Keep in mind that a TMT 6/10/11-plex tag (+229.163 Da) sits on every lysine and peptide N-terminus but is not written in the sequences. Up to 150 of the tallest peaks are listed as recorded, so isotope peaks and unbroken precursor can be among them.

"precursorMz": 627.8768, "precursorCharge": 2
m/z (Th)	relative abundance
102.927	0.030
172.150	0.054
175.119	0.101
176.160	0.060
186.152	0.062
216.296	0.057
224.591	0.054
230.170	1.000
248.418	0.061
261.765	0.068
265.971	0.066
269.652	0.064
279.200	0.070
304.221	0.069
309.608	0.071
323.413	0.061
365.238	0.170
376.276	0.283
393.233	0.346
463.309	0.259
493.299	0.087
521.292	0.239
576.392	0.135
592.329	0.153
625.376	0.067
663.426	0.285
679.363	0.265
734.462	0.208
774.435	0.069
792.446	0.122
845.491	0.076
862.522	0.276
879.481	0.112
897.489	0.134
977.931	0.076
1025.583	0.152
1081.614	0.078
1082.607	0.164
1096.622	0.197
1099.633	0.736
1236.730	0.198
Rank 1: YQASLSK - almost certain
Elemental formula: C51[13C]8H97N11[15N]2O16 | Calculated monoisotopic mass: 1253.7385 Da | Backbone bonds with an ion: 6 of 6 | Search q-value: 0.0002 | Organism: Canis lupus | Residues whose order the peaks leave open: none
Peak labels:
* 230.170 = whole tag
* 365.238 = a1+
* 376.276 = y1+
* 393.233 = b1+
* 463.309 = y2+
* 493.299 = a2+
* 521.292 = b2+
* 576.392 = y3+
* 592.329 = b3+
* 663.426 = y4+
* 679.363 = b4+
* 734.462 = y5+
* 774.435 = b5-H2O+
* 792.446 = b5+
* 845.491 = y6-NH3+
* 862.522 = y6+
* 879.481 = b6+

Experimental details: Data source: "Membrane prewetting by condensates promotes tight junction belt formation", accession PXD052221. The sample was obtained from Canis lupus familiaris. The proteins had been digested by trypsin. MS used: Orbitrap Fusion Lumos.